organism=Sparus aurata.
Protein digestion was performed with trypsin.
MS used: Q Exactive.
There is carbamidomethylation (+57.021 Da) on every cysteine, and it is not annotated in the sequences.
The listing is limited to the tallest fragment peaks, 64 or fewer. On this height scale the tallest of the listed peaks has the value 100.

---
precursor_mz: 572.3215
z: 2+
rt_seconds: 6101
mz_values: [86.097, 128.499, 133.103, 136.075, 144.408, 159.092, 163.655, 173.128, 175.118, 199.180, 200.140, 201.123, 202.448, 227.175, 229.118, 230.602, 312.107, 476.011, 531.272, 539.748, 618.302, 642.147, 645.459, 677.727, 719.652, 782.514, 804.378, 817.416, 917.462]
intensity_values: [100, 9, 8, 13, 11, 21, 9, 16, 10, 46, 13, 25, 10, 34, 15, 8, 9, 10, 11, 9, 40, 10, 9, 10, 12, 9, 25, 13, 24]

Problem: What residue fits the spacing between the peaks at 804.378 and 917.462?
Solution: Here the gap is 113.084, a match for leucine or isoleucine (L/I) with its residue mass of 113.084.

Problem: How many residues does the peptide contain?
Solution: Residue count: 9.

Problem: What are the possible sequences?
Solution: LIIWSPVCR - high

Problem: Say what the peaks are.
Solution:
86.097: L/I immonium
199.180: a2
618.302: y5
227.175: b2
804.378: y6
917.462: y7
159.092: W immonium
531.272: y4
175.118: y1

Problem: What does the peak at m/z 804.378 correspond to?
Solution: m/z 804.378 is assigned as y6, that is, the last 6 residues (WSPVCR), charge 1+.

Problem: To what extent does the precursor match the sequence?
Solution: Theoretical m/z = 572.3208, thus error = +1.2 ppm.